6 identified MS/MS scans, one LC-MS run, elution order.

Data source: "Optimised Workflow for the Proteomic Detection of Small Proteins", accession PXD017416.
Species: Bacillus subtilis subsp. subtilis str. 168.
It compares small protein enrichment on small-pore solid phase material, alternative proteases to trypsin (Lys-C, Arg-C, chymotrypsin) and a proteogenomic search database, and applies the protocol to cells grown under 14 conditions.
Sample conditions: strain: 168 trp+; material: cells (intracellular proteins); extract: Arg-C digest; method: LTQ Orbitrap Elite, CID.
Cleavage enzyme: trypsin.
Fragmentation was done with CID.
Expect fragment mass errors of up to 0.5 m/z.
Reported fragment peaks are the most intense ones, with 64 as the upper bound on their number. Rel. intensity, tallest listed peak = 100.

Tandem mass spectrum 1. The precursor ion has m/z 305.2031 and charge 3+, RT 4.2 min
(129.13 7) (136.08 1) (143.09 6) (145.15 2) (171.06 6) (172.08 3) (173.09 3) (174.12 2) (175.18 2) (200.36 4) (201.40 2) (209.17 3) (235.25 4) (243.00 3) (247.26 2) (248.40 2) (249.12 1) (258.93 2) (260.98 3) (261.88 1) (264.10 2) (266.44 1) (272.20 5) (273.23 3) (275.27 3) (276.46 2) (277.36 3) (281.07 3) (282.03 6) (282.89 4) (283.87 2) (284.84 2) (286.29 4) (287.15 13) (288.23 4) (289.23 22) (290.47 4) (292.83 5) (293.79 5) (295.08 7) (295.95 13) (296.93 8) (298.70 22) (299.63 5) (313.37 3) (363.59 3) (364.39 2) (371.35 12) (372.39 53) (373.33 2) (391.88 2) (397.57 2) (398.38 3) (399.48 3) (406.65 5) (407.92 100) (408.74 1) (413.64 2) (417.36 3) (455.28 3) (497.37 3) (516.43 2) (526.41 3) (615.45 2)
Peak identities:
b2	171.06
y1	175.18
y3	289.23
y7 2+	372.39
b4	398.38
y8 2+	407.92
y4	417.36
b5	497.37
y5	516.43
Interpretation: VAKVVKGGR
Match confidence: 0.99
Also possible: none in contention
Precursor error: +0.6 ppm
Protein match: Small ribosomal subunit protein uS5 (rpsE, P21467)
Position in protein: 21-29
Measured neutral mass: 912.587 Da
Residues the ladder does not order: K3-V4

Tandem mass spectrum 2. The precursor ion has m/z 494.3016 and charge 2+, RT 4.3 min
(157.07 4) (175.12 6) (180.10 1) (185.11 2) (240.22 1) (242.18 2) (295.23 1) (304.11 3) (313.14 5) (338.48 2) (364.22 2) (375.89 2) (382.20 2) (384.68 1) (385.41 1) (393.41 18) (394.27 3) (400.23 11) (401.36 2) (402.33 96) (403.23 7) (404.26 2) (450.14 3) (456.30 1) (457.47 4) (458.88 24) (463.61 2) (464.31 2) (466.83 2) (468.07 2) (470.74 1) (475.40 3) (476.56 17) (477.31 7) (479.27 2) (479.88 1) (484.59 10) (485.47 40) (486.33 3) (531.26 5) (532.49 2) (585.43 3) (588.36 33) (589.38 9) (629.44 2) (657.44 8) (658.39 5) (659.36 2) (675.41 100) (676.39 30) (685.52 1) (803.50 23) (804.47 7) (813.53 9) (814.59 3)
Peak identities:
y1	175.12
b2	185.11
y2	304.11
b3	313.14
b4-H2O	382.20
y7-H2O 2+	393.41
b4	400.23
b4 iso1	401.36
y7 2+	402.33
y3	403.23
y3 iso1	404.26
y8 2+	458.88
precursor-H2O 2+	485.47
y4	531.26
b6	585.43
y5	588.36
y5 iso1	589.38
y6-H2O	657.44
y6	675.41
y6 iso1	676.39
y7	803.50
y7 iso1	804.47
b8	813.53
b8 iso1	814.59
Interpretation: ALKSGKVER
Match confidence: 0.99
Also possible: none in contention
Precursor error: +1.4 ppm
Protein match: Large ribosomal subunit protein bL28 (rpmB, P37807)
Position in protein: 53-61
Measured neutral mass: 986.589 Da
Residues the ladder does not order: none

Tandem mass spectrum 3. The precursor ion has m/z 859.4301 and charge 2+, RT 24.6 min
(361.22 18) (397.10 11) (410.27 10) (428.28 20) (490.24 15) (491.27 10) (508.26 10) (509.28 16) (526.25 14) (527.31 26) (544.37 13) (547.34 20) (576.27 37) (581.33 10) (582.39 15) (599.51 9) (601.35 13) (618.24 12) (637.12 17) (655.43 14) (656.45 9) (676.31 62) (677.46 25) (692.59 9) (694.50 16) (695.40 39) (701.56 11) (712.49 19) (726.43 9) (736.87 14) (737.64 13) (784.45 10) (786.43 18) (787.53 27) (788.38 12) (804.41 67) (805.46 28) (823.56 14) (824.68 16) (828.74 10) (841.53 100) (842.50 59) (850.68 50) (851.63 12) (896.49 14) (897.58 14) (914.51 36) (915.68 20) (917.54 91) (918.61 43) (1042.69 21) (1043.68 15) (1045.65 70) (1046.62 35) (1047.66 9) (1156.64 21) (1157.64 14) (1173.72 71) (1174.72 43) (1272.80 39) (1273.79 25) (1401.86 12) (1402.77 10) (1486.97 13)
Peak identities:
y3	361.22
b5-H2O	428.28
y4	490.24
b6-H2O	527.31
y10 2+	637.12
b7-H2O	655.43
y5	676.31
y5 iso1	677.46
y11 2+	701.56
y12 2+	736.87
b8-NH3	784.45
y6-H2O	786.43
y6	804.41
y6 iso1	805.46
precursor-H2O 2+	850.68
b9-H2O	896.49
b9	914.51
b9 iso1	915.68
y7	917.54
y7 iso1	918.61
b10	1042.69
b10 iso1	1043.68
y8	1045.65
y8 iso1	1046.62
y9-NH3	1156.64
y9-NH3 iso1	1157.64
y9	1173.72
y9 iso1	1174.72
y10	1272.80
y10 iso1	1273.79
y11	1401.86
y11 iso1	1402.77
Interpretation: SGTAEVQKLQWEEGR
Match confidence: 0.99
Also possible: none in contention
Precursor error: +1.5 ppm
Protein match: Uncharacterized protein YtmB (ytmB, O34365)
Position in protein: 52-66
Measured neutral mass: 1716.846 Da
Residues the ladder does not order: S1-T3, E13-R15

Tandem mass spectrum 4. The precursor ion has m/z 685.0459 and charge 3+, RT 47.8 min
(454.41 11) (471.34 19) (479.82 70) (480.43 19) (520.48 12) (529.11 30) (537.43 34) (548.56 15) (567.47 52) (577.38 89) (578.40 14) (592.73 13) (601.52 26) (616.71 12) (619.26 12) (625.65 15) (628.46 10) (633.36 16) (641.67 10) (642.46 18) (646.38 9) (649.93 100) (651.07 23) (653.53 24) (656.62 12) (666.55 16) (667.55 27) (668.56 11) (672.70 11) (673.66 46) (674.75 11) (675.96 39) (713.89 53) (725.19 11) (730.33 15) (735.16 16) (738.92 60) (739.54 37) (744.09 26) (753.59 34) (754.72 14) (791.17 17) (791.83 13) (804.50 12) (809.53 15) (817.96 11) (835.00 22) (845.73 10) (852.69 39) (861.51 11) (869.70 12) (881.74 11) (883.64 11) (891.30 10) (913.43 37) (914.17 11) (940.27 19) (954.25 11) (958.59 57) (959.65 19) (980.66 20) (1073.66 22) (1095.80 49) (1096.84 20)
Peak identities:
b4	454.41
y9 2+	479.82
y4	520.48
y10 2+	537.43
b10 2+	548.56
b5	567.47
y5	577.38
y5 iso1	578.40
y11 2+	601.52
b12 2+	625.65
b14 2+	738.92
y14 2+	744.09
b7	753.59
b7 iso1	754.72
y7	804.50
b16 2+	817.96
b8	852.69
y8	861.51
b17 2+	883.64
y17 2+	913.43
b18 2+	940.27
y9	958.59
y9 iso1	959.65
b9	980.66
y10	1073.66
b10	1095.80
b10 iso1	1096.84
Interpretation: KVLLIDAVQDPGNLGTMIR
Match confidence: 0.99
Also possible: none in contention
Precursor error: -11.8 ppm
Protein match: 23S rRNA (guanosine(2553)-2'-O)-methyltransferase RlmP (rlmP, P94538)
Position in protein: 105-123
Measured neutral mass: 2052.116 Da
Residues the ladder does not order: K1-V2, D6-A7, N13-L14

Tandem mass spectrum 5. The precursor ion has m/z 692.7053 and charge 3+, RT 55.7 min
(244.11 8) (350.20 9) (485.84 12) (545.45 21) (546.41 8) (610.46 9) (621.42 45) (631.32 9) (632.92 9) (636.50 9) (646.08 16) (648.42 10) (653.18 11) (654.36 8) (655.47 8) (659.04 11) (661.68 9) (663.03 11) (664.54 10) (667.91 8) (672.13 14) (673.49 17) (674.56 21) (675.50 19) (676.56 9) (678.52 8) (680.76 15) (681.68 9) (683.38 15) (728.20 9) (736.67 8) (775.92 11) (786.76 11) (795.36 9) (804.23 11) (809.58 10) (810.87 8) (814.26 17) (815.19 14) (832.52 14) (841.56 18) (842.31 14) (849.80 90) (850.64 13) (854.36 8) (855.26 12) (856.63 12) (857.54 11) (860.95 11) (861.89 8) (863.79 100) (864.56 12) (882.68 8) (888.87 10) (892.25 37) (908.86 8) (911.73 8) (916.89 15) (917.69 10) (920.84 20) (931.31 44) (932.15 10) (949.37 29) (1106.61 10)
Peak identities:
y2	244.11
y5	545.45
y5 iso1	546.41
b10 2+	610.46
y16 3+	621.42
b11 2+	646.08
y6-H2O	655.47
y6	673.49
y13 2+	736.67
y7 or b14-NH3 2+	786.76
b14 2+	795.36
y15 2+	849.80
y16 2+	931.31
b9	1106.61
Interpretation: TNYPEKMLELAIKGMLPK
Match confidence: 0.99
Also possible: none in contention
Precursor error: -10.5 ppm
Protein match: Large ribosomal subunit protein uL13 (rplM, P70974)
Position in protein: 95-112
Measured neutral mass: 2075.094 Da
Residues the ladder does not order: T1-N2, P4-E5, K6-E9, M15-L16, P17-K18

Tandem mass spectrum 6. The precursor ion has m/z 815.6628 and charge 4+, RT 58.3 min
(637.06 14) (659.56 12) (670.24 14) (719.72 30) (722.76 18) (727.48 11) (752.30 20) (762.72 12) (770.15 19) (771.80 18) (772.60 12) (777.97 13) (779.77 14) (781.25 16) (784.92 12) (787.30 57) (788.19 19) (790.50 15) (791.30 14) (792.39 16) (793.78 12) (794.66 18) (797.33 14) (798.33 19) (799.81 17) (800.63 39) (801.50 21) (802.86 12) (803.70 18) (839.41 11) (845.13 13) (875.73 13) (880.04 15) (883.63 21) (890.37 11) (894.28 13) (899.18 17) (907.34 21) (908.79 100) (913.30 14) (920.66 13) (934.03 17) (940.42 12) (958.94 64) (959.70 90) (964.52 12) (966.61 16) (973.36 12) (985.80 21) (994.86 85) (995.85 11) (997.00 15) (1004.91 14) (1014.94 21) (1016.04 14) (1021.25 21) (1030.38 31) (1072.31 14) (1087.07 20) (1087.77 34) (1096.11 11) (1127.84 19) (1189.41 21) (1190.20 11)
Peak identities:
b12 2+	637.06
b6	727.48
y15 2+	880.04
b8	883.63
y16 2+ or b17 2+	908.79
b9	940.42
y17 2+ or b18 2+	958.94
y18 2+	994.86
y19 2+	1030.38
y20 2+	1087.07
y22 2+	1189.41
Interpretation: LKNEEIGVGFNAATGEWVNMIEKGIVDPTK
Match confidence: 0.90
Also possible: none in contention
Precursor error: -11.5 ppm
Protein match: Chaperonin GroEL (groEL, P28598)
Position in protein: 466-495
Measured neutral mass: 3258.622 Da
Residues the ladder does not order: L1-I6, G7-V8, A13-G15, E16-K30